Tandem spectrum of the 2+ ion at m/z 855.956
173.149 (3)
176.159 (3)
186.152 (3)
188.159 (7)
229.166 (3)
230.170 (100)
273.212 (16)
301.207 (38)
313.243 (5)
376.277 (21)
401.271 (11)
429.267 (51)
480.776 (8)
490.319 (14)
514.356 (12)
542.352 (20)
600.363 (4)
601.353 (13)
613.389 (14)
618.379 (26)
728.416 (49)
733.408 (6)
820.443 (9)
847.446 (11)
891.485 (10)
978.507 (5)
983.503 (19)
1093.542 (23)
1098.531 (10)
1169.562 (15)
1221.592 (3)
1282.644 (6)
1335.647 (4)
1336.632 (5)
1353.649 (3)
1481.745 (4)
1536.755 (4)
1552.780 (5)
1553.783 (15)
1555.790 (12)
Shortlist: {"[TMT6plex]-AQLADYSDQNK[TMT6plex]": "99%"}
Molecular formula: C68[13C]8H121N17[15N]2O25
Intensity explained: 86%
Neutral mass: 1709.897 Da
Residues the ladder does not order: none
Peaks accounted for: tag ion (230.170); a1 (273.212); b1 (301.207); y1 (376.277); a2 (401.271); b2 (429.267); y2 (490.319); a3 (514.356); b3 (542.352); y3-17 (601.353); b4 (613.389); y3 (618.379); b5 (728.416); y4 (733.408); y5 (820.443); precursor-17^2 (847.446); b6 (891.485); b7 (978.507); y6 (983.503); b8 (1093.542); y7 (1098.531); y8 (1169.562); b9 (1221.592); y9 (1282.644); b10 (1335.647)

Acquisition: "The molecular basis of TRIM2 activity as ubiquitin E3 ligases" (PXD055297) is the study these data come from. Species in the dataset: Homo sapiens and Mus musculus. Sample details: method: TMT isobaric labelling, high pH reversed-phase fractionation, nanoLC-MS/MS DDA; fraction: fraction 10. The protease here was trypsin. Peptide fragmentation: HCD.